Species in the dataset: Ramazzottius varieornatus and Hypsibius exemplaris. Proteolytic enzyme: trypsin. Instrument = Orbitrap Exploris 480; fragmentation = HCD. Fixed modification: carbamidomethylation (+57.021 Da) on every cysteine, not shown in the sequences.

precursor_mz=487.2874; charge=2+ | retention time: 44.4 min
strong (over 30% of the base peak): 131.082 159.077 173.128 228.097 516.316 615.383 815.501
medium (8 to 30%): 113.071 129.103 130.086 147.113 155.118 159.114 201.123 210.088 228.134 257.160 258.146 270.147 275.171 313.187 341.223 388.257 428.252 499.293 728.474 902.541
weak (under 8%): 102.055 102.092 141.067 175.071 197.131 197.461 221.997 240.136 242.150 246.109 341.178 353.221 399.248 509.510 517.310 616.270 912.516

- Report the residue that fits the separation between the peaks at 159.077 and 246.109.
  The interval measures 87.032 and matches serine (S), residue mass 87.032.

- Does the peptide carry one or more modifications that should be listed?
  None.

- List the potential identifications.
  ASSIVQLQK [99%]

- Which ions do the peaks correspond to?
  y1 147.113 | y2 275.171 | y3 388.257 | y4 516.316 | y5 615.383 | y6 728.474 | y7 815.501 | y8 902.541 | b2 159.077 | b3 246.109 | y1-H2O 129.103 | y1-NH3 130.086 | y2-H2O 257.160 | y2-NH3 258.146 | y4-NH3 499.293 | y7-H2O 2+ 399.248 | b2-H2O 141.067 | b3-H2O 228.097 | b4-H2O 341.178 | a2 131.082 | int(SI-CO) 173.128 | int(SS) 175.071 | int(SI) 201.123 | int(VQ) 228.134 | int(QL) 242.150 | int(SIVQ) 428.252

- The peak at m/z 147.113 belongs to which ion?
  m/z 147.113 is assigned as y1, that is, the last residue (K), charge 1+.

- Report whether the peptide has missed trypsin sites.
  No missed sites.